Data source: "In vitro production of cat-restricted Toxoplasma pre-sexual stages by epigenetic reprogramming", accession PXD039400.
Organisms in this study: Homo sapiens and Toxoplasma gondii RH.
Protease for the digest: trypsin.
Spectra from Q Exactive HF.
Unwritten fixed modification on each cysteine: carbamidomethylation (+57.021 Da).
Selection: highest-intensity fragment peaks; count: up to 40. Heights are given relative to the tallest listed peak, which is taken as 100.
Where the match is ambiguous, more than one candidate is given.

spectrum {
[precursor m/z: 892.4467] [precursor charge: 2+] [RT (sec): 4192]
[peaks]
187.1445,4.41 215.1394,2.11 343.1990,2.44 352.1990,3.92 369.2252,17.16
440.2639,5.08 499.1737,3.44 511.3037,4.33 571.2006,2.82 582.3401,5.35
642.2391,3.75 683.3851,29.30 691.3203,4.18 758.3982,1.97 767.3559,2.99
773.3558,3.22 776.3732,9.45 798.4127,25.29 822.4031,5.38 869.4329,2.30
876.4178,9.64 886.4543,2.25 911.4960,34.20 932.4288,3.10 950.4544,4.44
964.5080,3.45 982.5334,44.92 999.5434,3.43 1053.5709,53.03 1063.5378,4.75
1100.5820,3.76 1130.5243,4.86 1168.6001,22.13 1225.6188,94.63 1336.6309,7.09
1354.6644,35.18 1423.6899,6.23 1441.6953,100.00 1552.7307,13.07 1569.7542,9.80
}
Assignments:
- y3 +PPR, 369.2252
- y4 +A, 440.2639
- y5 +A, 511.3037
- y6 +A, 582.3401
- y7 +T, 683.3851
- y8 +D, 798.4127
- y9 +L, 911.4960
- y10 +A, 982.5334
- y11 +A, 1053.5709
- y12 +D, 1168.6001
- y13 +G, 1225.6188
- y14 +E, 1354.6644
- y15 +S, 1441.6953
- y16 +Q, 1569.7542
- b2 +TL, 215.1394
- b3 +Q, 343.1990
- y3-NH3, 352.1990
- y15-H2O, 1423.6899
- y16-NH3, 1552.7307
- y16-H2O++, 776.3732
- a2, 187.1445
Candidates: {"TLQSEGDAALDTAAAPPR": "secure"}
Modifications: none | Precursor error: +2.3 ppm | Explained intensity: 87% | Cleavages seen: 14 of 17 | Precursor neutral mass: 1782.879 Da | Order not fixed by the main ion series: T1-L2, P16-R18